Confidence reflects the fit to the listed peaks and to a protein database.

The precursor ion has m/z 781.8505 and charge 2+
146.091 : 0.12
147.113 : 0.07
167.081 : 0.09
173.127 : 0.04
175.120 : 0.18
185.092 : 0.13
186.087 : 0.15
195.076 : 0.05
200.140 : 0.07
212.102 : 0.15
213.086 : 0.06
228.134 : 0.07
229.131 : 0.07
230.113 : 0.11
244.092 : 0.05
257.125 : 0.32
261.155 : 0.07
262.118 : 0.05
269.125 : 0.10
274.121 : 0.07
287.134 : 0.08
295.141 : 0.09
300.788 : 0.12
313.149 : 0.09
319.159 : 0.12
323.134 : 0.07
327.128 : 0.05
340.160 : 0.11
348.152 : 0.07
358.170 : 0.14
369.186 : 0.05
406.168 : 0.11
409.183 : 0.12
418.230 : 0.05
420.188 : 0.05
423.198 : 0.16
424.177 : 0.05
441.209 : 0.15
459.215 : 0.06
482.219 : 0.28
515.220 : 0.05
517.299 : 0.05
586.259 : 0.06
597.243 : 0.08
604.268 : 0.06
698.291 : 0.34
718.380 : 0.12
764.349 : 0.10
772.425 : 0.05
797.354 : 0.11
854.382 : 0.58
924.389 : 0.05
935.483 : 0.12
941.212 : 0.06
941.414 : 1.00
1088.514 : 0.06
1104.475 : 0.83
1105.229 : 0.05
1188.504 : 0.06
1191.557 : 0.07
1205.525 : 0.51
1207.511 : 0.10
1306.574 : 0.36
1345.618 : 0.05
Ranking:
1. AGQTTYSGVTDC(+57.02)FR, very strong
Modified residues: carbamidomethylation on C12
Theoretical neutral mass: 1561.6831 Da
Bonds covered: 10 of 13
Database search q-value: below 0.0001
Species: Rattus norvegicus
Precursor neutral mass: 1561.686 Da
Residues the ladder does not order: A1-Q3, C12-F13
Matched peaks: 175.120 (y1), 482.219 (y3), 597.243 (y4), 698.291 (y5), 797.354 (y6), 854.382 (y7), 941.414 (y8), 1104.475 (y9), 1205.525 (y10), 1306.574 (y11), 257.125 (b3), 358.170 (b4), 459.215 (b5), 924.389 (y8-NH3), 1188.504 (y10-NH3), 340.160 (b4-H2O), 441.209 (b5-H2O), 604.268 (b6-H2O), 229.131 (a3), 186.087 (int GQ), 212.102 (int QT-H2O), 230.113 (int QT), 269.125 (int GQT-H2O), 287.134 (int GQT)

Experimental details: The sample under study is from Rattus norvegicus. Conditions of this sample: strain: Sprague-Dawley; material: liver; treatment: disulfiram; dose: 100 mg/kg body weight; medium: standard diet; time: 12 weeks. The protease used was trypsin. Instrument = Q Exactive; fragmentation = HCD.